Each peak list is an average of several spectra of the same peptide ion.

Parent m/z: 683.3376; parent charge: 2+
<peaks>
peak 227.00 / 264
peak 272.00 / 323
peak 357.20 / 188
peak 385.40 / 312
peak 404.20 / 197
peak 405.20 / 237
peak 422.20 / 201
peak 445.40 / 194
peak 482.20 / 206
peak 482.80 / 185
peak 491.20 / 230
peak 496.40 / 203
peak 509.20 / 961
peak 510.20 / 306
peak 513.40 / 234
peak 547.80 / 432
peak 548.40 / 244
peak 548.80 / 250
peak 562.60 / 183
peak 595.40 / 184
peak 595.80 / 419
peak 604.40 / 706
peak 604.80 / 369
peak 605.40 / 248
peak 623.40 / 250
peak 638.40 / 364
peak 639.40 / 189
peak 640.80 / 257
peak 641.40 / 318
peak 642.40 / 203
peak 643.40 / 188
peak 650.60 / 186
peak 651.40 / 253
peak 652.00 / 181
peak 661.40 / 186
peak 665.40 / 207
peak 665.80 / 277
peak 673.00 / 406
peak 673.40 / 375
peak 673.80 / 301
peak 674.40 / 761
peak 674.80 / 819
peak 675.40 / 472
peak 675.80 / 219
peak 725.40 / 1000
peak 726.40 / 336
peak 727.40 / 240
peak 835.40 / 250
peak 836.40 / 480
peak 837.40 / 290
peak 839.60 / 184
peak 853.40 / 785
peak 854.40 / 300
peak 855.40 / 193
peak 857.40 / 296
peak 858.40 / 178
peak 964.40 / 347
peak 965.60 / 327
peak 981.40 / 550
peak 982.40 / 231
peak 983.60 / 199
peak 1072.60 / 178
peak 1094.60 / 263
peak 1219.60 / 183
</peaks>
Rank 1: SALLQQSESQM[Oxidation]K
Chance of being right: 99%
Elemental formula: C55H96N16O22S
Share of listed intensity explained: 54%
Bonds covered: 10 of 11
Assigned peaks: 422.20: y3; 509.20: y4; 638.40: y5; 725.40: y6; 853.40: y7; 981.40: y8; 1094.60: y9; 547.80: y9(2+); 604.40: y10(2+); 272.00: b3; 385.40: b4; 513.40: b5; 641.40: b6; 857.40: b8; 1072.60: b10; 1219.60: b11; 404.20: y3-H2O; 405.20: y3-NH3; 835.40: y7-H2O; 496.40: b5-NH3; 623.40: b6-H2O; 839.60: b8-H2O; 357.20: a4; 491.20: y8(2+) or y4-H2O; 674.40: precursor-H2O(2+); 510.20: y4 13C; 639.40: y5 13C; 726.40: y6 13C; 854.40: y7 13C; 858.40: b8 13C; 982.40: y8 13C

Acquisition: Sample: Danio rerio. The technique used to fragment the peptides was CID. Fragment tolerance: 0.5 m/z.